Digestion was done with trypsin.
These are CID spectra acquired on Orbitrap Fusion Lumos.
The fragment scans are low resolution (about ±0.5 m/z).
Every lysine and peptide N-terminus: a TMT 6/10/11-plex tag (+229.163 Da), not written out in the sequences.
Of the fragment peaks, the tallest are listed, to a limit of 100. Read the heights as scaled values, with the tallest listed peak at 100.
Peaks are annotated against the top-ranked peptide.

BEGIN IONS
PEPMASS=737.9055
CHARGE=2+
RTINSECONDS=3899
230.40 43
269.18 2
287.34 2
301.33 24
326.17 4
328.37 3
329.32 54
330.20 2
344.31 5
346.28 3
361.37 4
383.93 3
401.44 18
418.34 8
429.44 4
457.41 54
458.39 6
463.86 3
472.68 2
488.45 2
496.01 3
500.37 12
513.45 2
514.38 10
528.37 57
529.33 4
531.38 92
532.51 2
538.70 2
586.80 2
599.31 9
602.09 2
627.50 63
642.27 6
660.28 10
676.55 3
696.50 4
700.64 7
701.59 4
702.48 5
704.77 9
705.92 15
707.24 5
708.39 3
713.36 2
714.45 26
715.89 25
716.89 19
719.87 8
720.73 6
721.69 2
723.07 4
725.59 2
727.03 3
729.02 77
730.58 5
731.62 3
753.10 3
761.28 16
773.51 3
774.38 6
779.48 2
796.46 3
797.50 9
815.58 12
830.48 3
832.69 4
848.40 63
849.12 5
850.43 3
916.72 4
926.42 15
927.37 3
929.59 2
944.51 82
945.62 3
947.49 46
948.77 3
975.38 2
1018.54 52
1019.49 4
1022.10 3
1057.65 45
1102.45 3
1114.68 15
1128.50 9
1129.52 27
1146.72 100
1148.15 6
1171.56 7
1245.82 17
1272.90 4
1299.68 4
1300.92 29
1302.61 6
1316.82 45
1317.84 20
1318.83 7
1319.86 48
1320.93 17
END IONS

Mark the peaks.
a1: 301.33
b1: 329.32
y4: 418.34
a2: 429.44
b2: 457.41
b2 M+1: 458.39
a3: 500.37
y5-NH3: 514.38
b3: 528.37
b3 M+1: 529.33
y5: 531.38
y5 M+1: 532.51
b4: 627.50
y6-H2O: 642.27
y6: 660.28
b5-H2O: 696.50
b5: 714.45
precursor-H2O++: 729.02
y7: 761.28
b6-H2O: 797.50
b6: 815.58
y8-H2O: 830.48
y8: 848.40
y9-H2O: 929.59
b7: 944.51
b7 M+1: 945.62
y9: 947.49
y10: 1018.54
y10 M+1: 1019.49
b8: 1057.65
b9: 1114.68
y11-H2O: 1128.50
y11-NH3: 1129.52
y11: 1146.72

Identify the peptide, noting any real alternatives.
VQAVSTELGGER - 0.99

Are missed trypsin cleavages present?
None.

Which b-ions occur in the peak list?
b1, b2, b3, b4, b5, b6, b7, b8 and b9.